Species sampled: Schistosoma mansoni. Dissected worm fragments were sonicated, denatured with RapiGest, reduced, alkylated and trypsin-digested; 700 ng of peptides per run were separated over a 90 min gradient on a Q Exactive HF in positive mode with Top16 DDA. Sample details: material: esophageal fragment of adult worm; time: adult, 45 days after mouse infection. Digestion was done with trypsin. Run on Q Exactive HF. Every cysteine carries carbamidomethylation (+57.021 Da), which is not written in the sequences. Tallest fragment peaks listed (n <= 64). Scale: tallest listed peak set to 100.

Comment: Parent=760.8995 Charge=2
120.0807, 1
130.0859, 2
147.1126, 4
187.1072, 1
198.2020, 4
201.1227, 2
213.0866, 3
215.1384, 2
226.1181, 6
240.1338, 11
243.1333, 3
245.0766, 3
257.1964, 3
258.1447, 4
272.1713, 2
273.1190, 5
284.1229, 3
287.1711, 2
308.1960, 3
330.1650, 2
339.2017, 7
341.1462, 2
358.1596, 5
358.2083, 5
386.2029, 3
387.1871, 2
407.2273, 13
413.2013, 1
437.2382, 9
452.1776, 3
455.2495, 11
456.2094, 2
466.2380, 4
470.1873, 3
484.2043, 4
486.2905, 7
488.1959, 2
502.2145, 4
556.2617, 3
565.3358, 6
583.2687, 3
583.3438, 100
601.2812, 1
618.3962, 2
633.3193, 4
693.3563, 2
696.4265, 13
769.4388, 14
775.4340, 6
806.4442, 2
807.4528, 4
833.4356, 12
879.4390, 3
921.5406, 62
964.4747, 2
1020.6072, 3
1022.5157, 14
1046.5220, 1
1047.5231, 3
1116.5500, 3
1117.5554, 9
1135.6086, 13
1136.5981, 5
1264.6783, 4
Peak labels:
- 147.1126: y1
- 407.2273: y3
- 693.3563: y6
- 806.4442: y7
- 1022.5157: y9
- 1135.6086: y10
- 273.1190: b4
- 386.2029: b5
- 130.0859: y1-NH3
- 358.2083: a5
Potential peptides:
1) ASGGILTDLTGQPYK 90%
Modifications: none; Precursor mass error: -2.5 ppm; Matched intensity: 14%; Species: Schistosoma mansoni
Probable second peptide in the scan: GSIEDVPQLPPLEK [z=2] - b3 258.1447, b4 387.1871, y4 486.2905, b5 502.2145, y5 583.3438, b6 601.2812, y6 696.4265, y8 921.5406, y9 1020.6072, y11 1264.6783